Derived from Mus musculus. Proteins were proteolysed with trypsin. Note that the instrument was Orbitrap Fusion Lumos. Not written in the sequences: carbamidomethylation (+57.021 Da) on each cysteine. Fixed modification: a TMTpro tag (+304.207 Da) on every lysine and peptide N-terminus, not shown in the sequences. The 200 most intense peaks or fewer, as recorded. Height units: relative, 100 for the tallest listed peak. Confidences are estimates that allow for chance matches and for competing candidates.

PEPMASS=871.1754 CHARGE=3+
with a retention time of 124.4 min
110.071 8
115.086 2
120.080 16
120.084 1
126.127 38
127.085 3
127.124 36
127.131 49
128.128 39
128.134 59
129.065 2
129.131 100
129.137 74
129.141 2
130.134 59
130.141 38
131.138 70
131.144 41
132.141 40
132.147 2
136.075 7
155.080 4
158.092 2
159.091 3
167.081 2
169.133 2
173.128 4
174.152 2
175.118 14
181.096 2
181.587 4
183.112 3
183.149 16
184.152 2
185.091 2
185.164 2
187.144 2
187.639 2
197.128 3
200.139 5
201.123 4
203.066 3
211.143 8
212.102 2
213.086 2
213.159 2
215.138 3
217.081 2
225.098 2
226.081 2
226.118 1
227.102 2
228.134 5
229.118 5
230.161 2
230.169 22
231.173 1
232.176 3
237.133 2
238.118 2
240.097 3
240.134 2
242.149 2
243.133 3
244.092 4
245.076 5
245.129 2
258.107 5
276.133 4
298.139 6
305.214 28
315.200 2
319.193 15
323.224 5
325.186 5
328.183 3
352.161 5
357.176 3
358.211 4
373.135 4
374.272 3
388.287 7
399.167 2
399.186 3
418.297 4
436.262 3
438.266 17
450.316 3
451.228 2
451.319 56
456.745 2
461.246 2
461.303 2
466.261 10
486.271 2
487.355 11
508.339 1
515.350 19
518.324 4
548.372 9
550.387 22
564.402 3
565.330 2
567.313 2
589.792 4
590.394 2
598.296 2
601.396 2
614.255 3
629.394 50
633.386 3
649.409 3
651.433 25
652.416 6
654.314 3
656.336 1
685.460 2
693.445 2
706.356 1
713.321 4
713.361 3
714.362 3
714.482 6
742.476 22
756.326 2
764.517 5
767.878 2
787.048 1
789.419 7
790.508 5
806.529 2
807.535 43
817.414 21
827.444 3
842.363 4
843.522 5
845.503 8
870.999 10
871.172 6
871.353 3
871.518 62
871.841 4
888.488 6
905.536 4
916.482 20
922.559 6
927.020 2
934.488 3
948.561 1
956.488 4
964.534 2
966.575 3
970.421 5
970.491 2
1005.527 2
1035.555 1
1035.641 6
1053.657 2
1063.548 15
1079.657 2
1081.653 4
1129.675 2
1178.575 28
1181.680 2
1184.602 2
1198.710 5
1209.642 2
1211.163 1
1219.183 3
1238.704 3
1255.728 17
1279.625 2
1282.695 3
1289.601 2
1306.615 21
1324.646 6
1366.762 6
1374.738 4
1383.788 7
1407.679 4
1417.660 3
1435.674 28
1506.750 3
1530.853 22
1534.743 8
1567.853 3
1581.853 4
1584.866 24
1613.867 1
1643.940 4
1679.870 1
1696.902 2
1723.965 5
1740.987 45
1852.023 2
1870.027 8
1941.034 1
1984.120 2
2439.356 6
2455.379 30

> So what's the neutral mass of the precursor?
Taking the proton mass 1.00728 off the m/z and then multiplying by 3 gives 2610.504 Da.

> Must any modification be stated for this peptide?
The answer is no.

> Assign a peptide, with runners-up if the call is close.
PINLEPIFQGYIDSLKR
Match confidence: 0.99
Alternatives: -

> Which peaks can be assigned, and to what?
imm(F) = 120.080 | tag reporter = 126.127 | tag reporter = 127.124 | tag reporter = 127.131 | tag reporter = 128.128 | tag reporter = 128.134 | tag reporter = 129.131 | tag reporter = 129.137 | tag reporter = 129.141 | tag reporter = 130.134 | tag reporter = 130.141 | tag reporter = 131.138 | tag reporter = 131.144 | tag reporter = 132.141 | tag reporter = 132.147 | imm(Y) = 136.075 | y1-NH3 = 158.092 | y1 = 175.118 | whole tag = 305.214 | int(NLE) = 357.176 | int(PIF) = 358.211 | a1 = 374.272 | int(PIFQ) = 486.271 | a2 = 487.355 | b2 = 515.350 | y6 2+ = 518.324 | y2-NH3 = 590.394 | a3 = 601.396 | b3 = 629.394 | int(PIFQGY) = 706.356 | a4 = 714.482 | b4 = 742.476 | y4-NH3 = 790.508 | y4 = 807.535 | parent 3+ = 871.172 | y5-NH3 = 905.536 | y5 = 922.559 | y6 = 1035.641 | a7 = 1053.657 | b7 = 1081.653 | y7-NH3 = 1181.680 | y7 = 1198.710 | y8-NH3 = 1238.704 | y8 = 1255.728 | y9-NH3 = 1366.762 | y9 = 1383.788 | y10 = 1530.853 | y11 = 1643.940 | y12-NH3 = 1723.965 | y12 = 1740.987 | y13-H2O = 1852.023 | y13 = 1870.027

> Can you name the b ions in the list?
b2, b3, b4 and b7.

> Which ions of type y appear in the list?
y1, y4, y5, y6, y7, y8, y9, y10, y11, y12 and y13.